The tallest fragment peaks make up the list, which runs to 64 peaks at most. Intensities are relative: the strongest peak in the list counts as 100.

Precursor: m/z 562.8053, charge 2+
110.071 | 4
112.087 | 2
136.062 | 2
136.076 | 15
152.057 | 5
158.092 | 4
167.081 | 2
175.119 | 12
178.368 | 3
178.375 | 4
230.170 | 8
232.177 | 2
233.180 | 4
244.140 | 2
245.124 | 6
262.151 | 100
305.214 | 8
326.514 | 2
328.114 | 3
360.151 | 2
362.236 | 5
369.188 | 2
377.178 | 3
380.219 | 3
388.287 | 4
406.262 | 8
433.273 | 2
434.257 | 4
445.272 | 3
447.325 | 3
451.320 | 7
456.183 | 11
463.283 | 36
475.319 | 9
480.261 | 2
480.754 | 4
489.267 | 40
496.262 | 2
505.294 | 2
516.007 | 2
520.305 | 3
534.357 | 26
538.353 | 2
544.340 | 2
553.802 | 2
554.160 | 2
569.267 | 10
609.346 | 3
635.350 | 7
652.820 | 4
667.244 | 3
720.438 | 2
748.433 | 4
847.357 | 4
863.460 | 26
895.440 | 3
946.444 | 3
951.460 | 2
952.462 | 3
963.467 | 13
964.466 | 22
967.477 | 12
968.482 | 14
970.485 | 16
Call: [TMTpro]-GIC[Carbamidomethyl]LDSR (99%)
Modified residues: a TMTpro tag on the N-terminus and carbamidomethylation on C3 | Theoretical neutral mass: 1123.5980 Da | Share of listed intensity explained: 37% | Cleavages seen: 6 of 6 | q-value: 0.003 | Organism: Mus musculus | Measured neutral mass: 1123.596 Da | Cleavage: one end was not made by the enzyme | Order not shown by the fragments: none
Matched peaks: 112.087 is R-NH3 immonium; 158.092 is y1-NH3+; 175.119 is y1+; 244.140 is y2-H2O+; 245.124 is y2-NH3+; 262.151 is y2+; 305.214 is tag ion; 360.151 is y3-NH3+; 362.236 is b1+; 377.178 is y3+; 447.325 is a2+; 475.319 is b2+; 553.802 is parent-H2O++; 635.350 is b3+; 720.438 is a4+; 748.433 is b4+; 863.460 is b5+

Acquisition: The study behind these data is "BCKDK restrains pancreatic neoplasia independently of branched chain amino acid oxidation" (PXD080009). The specimen is from Mus musculus. Proteolysis was carried out with trypsin. Data were collected with HCD fragmentation on Orbitrap Fusion Lumos.